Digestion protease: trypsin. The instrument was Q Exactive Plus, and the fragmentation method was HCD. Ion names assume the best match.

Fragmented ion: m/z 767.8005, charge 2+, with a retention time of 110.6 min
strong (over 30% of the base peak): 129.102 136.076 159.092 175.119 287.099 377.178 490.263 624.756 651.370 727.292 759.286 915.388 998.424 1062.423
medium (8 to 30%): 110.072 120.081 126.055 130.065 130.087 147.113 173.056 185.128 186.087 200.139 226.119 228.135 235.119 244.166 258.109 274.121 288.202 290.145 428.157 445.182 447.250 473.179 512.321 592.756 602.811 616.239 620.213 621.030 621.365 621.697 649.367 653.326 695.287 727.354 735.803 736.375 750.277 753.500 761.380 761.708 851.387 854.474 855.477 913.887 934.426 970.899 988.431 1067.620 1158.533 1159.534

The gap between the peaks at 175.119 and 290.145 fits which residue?
The residue mass of aspartate (D) is 115.027, which matches the gap of 115.026.

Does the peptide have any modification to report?
Yep: oxidation on M5 and oxidation on M6.

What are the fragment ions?
ion	m/z
y3	377.178
y1	175.119
y7	915.388
y8	1062.423
precursor-NH3^2	759.286
b3	287.099
y9^2	624.756
imm(W)	159.092
y4	490.263
y8-CH4SO	998.424
imm(Y)	136.076
y5	653.326
y7-CH4SO	851.387
a4	445.182
b2	173.056
y2	290.145
b4	473.179
precursor-CH4SO^2	735.803
y9-NH3^2	616.239
y9-CH4SO^2	592.756
b5	620.213

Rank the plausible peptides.
DGNWM(ox)M(ox)DYISDR 99%

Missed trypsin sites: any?
None.

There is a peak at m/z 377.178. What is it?
At m/z 377.178 the ion is y3, which denotes the last 3 residues (SDR), charge 1+.

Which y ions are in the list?
y1, y2, y3, y4, y5, y7, y8 and y9.

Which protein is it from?
Glycogen debranching enzyme (CG9485-RB, C7LAB1), residues 1079 to 1090 (not unique: other genes encoding it, 3).